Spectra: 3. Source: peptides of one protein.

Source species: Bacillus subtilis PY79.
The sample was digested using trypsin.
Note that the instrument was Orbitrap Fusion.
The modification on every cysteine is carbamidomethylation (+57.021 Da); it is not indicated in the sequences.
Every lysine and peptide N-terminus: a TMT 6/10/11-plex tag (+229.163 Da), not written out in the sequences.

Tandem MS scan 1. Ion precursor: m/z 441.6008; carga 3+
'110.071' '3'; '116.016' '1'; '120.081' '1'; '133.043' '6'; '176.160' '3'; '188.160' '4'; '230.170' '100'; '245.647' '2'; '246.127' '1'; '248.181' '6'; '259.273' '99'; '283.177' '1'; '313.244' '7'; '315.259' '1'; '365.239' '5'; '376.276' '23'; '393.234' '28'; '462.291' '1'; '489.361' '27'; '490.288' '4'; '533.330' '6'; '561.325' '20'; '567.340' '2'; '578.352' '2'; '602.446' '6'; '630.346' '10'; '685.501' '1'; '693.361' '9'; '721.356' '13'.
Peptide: YPACILK (prob. 99%)
Labelled peaks:
'110.071' '3' = unassigned; '116.016' '1' = unassigned; '120.081' '1' = unassigned; '133.043' '6' = C(cam) immonium; '176.160' '3' = unassigned; '188.160' '4' = unassigned; '230.170' '100' = intact tag; '245.647' '2' = unassigned; '246.127' '1' = unassigned; '248.181' '6' = unassigned; '259.273' '99' = unassigned; '283.177' '1' = unassigned; '313.244' '7' = unassigned; '315.259' '1' = unassigned; '365.239' '5' = a1; '376.276' '23' = y1; '393.234' '28' = b1; '462.291' '1' = a2; '489.361' '27' = y2; '490.288' '4' = b2; '533.330' '6' = a3; '561.325' '20' = b3; '567.340' '2' = unassigned; '578.352' '2' = unassigned; '602.446' '6' = y3; '630.346' '10' = unassigned; '685.501' '1' = unassigned; '693.361' '9' = a4; '721.356' '13' = b4.

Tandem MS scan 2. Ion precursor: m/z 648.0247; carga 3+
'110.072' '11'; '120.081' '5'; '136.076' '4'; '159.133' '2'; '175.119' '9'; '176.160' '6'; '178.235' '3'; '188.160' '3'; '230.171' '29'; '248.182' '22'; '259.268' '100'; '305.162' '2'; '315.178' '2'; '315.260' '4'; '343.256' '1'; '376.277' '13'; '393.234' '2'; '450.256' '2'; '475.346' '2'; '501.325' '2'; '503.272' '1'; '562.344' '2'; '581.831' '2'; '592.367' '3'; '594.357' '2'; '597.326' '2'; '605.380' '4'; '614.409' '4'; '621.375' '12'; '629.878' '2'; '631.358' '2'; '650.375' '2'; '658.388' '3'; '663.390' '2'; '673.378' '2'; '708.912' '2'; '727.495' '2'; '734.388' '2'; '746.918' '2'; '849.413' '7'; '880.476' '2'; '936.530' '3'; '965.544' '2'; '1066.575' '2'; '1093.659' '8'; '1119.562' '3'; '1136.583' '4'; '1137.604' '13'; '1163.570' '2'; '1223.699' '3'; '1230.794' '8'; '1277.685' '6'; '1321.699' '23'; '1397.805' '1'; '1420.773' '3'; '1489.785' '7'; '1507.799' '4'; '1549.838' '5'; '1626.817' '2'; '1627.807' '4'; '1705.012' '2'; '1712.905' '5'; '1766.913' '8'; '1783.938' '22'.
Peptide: YGFHDKDVSIFR (prob. 99%)
Labelled peaks:
'110.072' '11' = H immonium; '120.081' '5' = F immonium; '136.076' '4' = Y immonium; '159.133' '2' = unassigned; '175.119' '9' = y1; '176.160' '6' = unassigned; '178.235' '3' = unassigned; '188.160' '3' = unassigned; '230.171' '29' = intact tag; '248.182' '22' = unassigned; '259.268' '100' = unassigned; '305.162' '2' = y2-NH3; '315.178' '2' = unassigned; '315.260' '4' = unassigned; '343.256' '1' = unassigned; '376.277' '13' = unassigned; '393.234' '2' = b1; '450.256' '2' = b2; '475.346' '2' = unassigned; '501.325' '2' = unassigned; '503.272' '1' = unassigned; '562.344' '2' = unassigned; '581.831' '2' = unassigned; '592.367' '3' = unassigned; '594.357' '2' = unassigned; '597.326' '2' = b3; '605.380' '4' = unassigned; '614.409' '4' = unassigned; '621.375' '12' = y5; '629.878' '2' = unassigned; '631.358' '2' = unassigned; '650.375' '2' = unassigned; '658.388' '3' = unassigned; '663.390' '2' = unassigned; '673.378' '2' = y9++; '708.912' '2' = unassigned; '727.495' '2' = unassigned; '734.388' '2' = b4; '746.918' '2' = y10++; '849.413' '7' = b5; '880.476' '2' = unassigned; '936.530' '3' = unassigned; '965.544' '2' = unassigned; '1066.575' '2' = unassigned; '1093.659' '8' = y7; '1119.562' '3' = unassigned; '1136.583' '4' = unassigned; '1137.604' '13' = unassigned; '1163.570' '2' = unassigned; '1223.699' '3' = unassigned; '1230.794' '8' = unassigned; '1277.685' '6' = unassigned; '1321.699' '23' = b7; '1397.805' '1' = unassigned; '1420.773' '3' = b8; '1489.785' '7' = b9-H2O; '1507.799' '4' = b9; '1549.838' '5' = y11; '1626.817' '2' = unassigned; '1627.807' '4' = unassigned; '1705.012' '2' = unassigned; '1712.905' '5' = unassigned; '1766.913' '8' = unassigned; '1783.938' '22' = unassigned.

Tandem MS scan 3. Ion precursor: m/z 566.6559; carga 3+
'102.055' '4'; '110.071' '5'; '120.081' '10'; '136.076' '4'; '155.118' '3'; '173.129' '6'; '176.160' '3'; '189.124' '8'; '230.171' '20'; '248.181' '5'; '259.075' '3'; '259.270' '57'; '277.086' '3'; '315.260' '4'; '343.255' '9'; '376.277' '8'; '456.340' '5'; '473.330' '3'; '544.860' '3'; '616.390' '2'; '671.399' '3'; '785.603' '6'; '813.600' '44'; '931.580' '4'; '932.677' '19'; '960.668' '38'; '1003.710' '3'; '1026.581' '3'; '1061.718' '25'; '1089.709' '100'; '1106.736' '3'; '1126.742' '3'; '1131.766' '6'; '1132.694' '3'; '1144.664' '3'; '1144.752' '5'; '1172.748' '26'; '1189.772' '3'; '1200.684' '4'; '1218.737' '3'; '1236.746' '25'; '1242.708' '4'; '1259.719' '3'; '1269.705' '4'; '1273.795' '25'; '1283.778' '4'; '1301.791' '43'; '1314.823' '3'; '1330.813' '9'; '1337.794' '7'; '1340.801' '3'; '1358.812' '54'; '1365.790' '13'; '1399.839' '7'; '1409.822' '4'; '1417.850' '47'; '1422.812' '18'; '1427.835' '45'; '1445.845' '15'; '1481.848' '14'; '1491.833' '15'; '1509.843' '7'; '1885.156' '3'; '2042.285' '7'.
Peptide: LIKFEM(ox)EGSIG (prob. 99%)
Labelled peaks:
'102.055' '4' = E immonium; '110.071' '5' = unassigned; '120.081' '10' = F immonium; '136.076' '4' = unassigned; '155.118' '3' = unassigned; '173.129' '6' = unassigned; '176.160' '3' = unassigned; '189.124' '8' = y2; '230.171' '20' = intact tag; '248.181' '5' = unassigned; '259.075' '3' = unassigned; '259.270' '57' = unassigned; '277.086' '3' = unassigned; '315.260' '4' = a1; '343.255' '9' = b1; '376.277' '8' = unassigned; '456.340' '5' = b2; '473.330' '3' = unassigned; '544.860' '3' = unassigned; '616.390' '2' = unassigned; '671.399' '3' = unassigned; '785.603' '6' = a3; '813.600' '44' = b3; '931.580' '4' = unassigned; '932.677' '19' = a4; '960.668' '38' = b4; '1003.710' '3' = unassigned; '1026.581' '3' = unassigned; '1061.718' '25' = a5; '1089.709' '100' = b5; '1106.736' '3' = unassigned; '1126.742' '3' = unassigned; '1131.766' '6' = unassigned; '1132.694' '3' = unassigned; '1144.664' '3' = unassigned; '1144.752' '5' = unassigned; '1172.748' '26' = b6-CH4SO; '1189.772' '3' = unassigned; '1200.684' '4' = unassigned; '1218.737' '3' = b6-H2O; '1236.746' '25' = b6; '1242.708' '4' = unassigned; '1259.719' '3' = unassigned; '1269.705' '4' = unassigned; '1273.795' '25' = unassigned; '1283.778' '4' = unassigned; '1301.791' '43' = b7-CH4SO; '1314.823' '3' = unassigned; '1330.813' '9' = unassigned; '1337.794' '7' = a7; '1340.801' '3' = unassigned; '1358.812' '54' = b8-CH4SO; '1365.790' '13' = b7; '1399.839' '7' = unassigned; '1409.822' '4' = unassigned; '1417.850' '47' = unassigned; '1422.812' '18' = b8; '1427.835' '45' = unassigned; '1445.845' '15' = b9-CH4SO; '1481.848' '14' = a9; '1491.833' '15' = b9-H2O; '1509.843' '7' = b9; '1885.156' '3' = unassigned; '2042.285' '7' = unassigned.

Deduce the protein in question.
Iron-sulfur cluster assembly protein SufB (sufB, O32162).

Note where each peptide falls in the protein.
YGFHDKDVSIFR (13-24), YPACILK (299-305), LIKFEMEGSIG (455-465).

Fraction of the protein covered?
Together they cover 30 out of 465 residues (6%).